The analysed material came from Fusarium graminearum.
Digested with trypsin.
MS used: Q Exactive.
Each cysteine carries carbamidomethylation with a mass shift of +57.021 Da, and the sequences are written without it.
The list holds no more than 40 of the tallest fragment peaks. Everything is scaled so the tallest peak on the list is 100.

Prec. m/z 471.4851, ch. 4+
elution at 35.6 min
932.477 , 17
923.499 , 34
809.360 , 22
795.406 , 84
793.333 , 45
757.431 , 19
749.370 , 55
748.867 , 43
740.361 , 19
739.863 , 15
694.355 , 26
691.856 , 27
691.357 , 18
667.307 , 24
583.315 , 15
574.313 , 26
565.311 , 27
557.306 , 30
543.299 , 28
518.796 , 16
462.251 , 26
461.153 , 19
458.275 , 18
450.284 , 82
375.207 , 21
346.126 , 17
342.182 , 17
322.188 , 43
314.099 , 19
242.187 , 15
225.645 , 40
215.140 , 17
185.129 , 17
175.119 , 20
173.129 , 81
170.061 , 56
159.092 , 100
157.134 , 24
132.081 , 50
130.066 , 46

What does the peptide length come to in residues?
15 amino acid residues.

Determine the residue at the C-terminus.
Lysine, written K.

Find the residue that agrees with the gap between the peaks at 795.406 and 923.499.
The residue mass of lysine (K) is 128.095, which matches the gap of 128.093.

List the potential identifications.
WTVDSEELKTEDFRK [confident, 99%]

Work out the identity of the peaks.
159.092 W immonium, 795.406 y6, 450.284 y3, 749.370 y12++ isotope, 748.867 y12++, 225.645 y3++, 923.499 y7, 691.856 y11++ isotope, 565.311 y4, 574.313 y9-H2O++, 462.251 y7++, 694.355 y5, 461.153 int. DSEE, 740.361 y12-H2O++ isotope, 691.357 y11++, 346.126 int. SEE, 518.796 y8++, 739.863 y12-H2O++, 242.187 int. LK, 583.315 y9++

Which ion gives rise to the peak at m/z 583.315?
m/z 583.315 is due to y9++, that is, the last 9 residues (ELKTEDFRK), charge 2+.

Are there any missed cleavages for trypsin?
The sequence shows 2: after K9 and R14.